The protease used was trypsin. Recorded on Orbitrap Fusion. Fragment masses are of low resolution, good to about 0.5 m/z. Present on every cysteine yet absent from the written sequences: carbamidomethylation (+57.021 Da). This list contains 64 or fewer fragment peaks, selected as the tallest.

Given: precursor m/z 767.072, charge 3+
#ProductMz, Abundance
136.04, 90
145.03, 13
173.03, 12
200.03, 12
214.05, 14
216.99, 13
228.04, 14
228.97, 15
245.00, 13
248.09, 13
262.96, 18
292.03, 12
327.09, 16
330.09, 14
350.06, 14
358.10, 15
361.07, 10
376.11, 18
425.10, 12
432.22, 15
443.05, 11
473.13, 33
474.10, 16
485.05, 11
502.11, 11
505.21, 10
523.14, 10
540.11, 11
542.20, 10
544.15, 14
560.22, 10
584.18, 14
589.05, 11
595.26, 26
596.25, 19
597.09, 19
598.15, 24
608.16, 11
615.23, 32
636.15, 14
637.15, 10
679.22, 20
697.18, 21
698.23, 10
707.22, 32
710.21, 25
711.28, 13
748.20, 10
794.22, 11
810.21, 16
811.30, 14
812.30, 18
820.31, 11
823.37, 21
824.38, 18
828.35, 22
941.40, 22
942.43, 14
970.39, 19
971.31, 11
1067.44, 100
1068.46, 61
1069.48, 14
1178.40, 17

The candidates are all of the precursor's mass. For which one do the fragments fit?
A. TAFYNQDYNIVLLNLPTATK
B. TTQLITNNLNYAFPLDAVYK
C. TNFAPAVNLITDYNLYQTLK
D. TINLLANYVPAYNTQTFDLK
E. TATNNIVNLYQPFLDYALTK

Result: E, TATNNIVNLYQPFLDYALTK. Matched b and y ions stand at 5 for A, 2 for B, 3 for C, 1 for D and 15 for E.

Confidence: 99%
Ions assigned: 1067.44 -> y9; 136.04 -> imm Y; 1068.46 -> y9 isotope; 615.23 -> b6; 595.26 -> y5; 710.21 -> y6; 598.15 -> y10++ or b6-NH3; 941.40 -> b9; 828.35 -> b8; 823.37 -> y7; 970.39 -> y8 or b17++; 432.22 -> y4; 942.43 -> b9 isotope; 711.28 -> y6 isotope; 145.03 -> a2; 248.09 -> y2; 173.03 -> b2; 502.11 -> b5; 361.07 -> y3